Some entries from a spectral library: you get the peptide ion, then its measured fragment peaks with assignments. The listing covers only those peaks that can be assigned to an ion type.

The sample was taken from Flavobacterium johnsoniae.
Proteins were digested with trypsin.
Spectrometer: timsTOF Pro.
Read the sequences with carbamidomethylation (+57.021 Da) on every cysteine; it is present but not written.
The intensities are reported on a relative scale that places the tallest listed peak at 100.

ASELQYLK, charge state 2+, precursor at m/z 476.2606
260.197 14 y(2)
371.193 19 internal-ELQ
405.210 10 internal-LQY
423.262 27 y(3)
458.225 9 internal-SELQ
518.299 7 internal-LQYL
534.291 41 y(4)-NH3
551.317 59 y(4)
664.402 100 y(5)
793.445 89 y(6)
880.475 59 y(7)
Certainty: 99%

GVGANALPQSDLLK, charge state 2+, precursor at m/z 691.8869
382.170 13 b(5)-NH3
453.211 6 b(6)-NH3
470.234 4 b(6)
555.325 5 a(7)
565.303 4 b(7)-H2O
566.292 11 b(7)-NH3
575.343 6 y(5)
583.321 7 b(7)
654.347 6 internal-PQSDLL
682.882 6 precursor-H2O 2+
703.402 2 y(6)
800.453 100 y(7)
913.528 19 y(8)
984.578 19 y(9)
1098.611 8 y(10)
1169.654 3 y(11)
Certainty: 99%

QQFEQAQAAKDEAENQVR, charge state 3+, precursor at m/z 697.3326
386.182 7 b(3)-H2O
387.165 17 b(3)-NH3
405.180 12 internal-QFE
516.208 10 b(4)-NH3
644.271 8 b(5)-NH3
715.350 25 y(13) 2+
845.415 17 y(7)
913.409 10 b(8)-H2O
917.438 16 y(16) 2+
942.434 6 y(8)-H2O
960.438 25 y(8)
1088.541 25 y(9)
1113.549 9 b(10)-NH3
1159.577 30 y(10)
1230.620 27 y(11)
1341.630 20 y(12)-NH3
1358.664 13 y(12)
1411.676 8 y(13)-H2O
1427.648 7 b(13)-H2O
1557.752 43 y(14)
1668.787 10 y(15)-H2O
1669.790 20 y(15)-NH3
1686.807 50 y(15)
1815.870 12 y(16)-H2O
1833.868 98 y(16)
1944.895 10 y(17)-NH3
2089.985 100 precursor
Certainty: 99%

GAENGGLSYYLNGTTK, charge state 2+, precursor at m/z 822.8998
406.232 32 y(4)
469.170 18 b(6)-NH3
520.275 42 y(5)
582.255 24 b(7)-NH3
599.280 14 b(7)
633.357 37 y(6)
796.423 50 y(7)
959.489 27 y(8)
1028.505 15 y(9)-H2O
1046.516 100 y(9)
1216.629 15 y(11)
1273.650 19 y(12)
1387.691 23 y(13)
Certainty: 99%